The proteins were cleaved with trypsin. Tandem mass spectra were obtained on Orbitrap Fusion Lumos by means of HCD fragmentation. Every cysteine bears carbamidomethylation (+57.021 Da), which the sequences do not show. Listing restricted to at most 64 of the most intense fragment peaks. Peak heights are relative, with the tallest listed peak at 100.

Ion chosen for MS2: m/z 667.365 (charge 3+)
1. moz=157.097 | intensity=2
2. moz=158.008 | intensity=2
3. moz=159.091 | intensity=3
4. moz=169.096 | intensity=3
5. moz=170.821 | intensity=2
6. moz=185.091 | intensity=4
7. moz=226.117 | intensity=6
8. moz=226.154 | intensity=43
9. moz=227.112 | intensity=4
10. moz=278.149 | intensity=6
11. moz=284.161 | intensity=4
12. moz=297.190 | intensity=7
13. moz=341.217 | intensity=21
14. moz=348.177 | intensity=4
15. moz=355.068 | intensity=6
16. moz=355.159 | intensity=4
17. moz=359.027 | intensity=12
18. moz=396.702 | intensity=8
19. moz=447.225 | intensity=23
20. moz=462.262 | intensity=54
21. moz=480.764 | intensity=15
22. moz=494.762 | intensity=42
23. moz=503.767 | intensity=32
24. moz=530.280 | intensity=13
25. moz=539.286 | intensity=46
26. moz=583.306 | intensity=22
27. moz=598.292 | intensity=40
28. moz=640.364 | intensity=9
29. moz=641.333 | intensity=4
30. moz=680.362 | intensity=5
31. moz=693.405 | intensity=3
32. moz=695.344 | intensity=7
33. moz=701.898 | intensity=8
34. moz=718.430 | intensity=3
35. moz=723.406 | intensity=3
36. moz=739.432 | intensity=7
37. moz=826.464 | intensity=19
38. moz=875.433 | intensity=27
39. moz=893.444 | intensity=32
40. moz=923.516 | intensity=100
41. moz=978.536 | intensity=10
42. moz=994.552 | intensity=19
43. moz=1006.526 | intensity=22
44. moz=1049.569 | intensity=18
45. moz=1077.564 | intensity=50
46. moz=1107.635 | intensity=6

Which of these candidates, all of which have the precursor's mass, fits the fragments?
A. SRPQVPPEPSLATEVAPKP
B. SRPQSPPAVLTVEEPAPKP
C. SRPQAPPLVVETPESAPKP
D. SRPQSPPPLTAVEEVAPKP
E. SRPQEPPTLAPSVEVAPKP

Chosen: E (SRPQEPPTLAPSVEVAPKP). Per candidate, the matched b and y ions number 3 for A, 1 for B, 1 for C, 3 for D and 19 for E.

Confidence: 99%
Peak assignments: 157.10 int PS-28; 169.10 int AP; 185.09 int PS; 226.12 int PQ; 226.15 y2-18; 227.11 b2-17; 284.16 int PSV; 297.19 int APK; 341.22 y3; 348.18 b6(2+); 355.16 int PQE; 396.70 b7(2+); 447.23 b8(2+); 462.26 y9(2+); 494.76 b9-18(2+); 503.77 b9(2+); 530.28 b10-18(2+); 539.29 b10(2+); 583.31 int PSVEVA; 598.29 b5; 640.36 y6; 695.34 b6; 701.90 y14(2+); 739.43 y7; 826.46 y8; 875.43 b8-18; 893.44 b8; 923.52 y9; 978.54 a9; 994.55 y10; 1006.53 b9; 1049.57 a10; 1077.56 b10; 1107.64 y11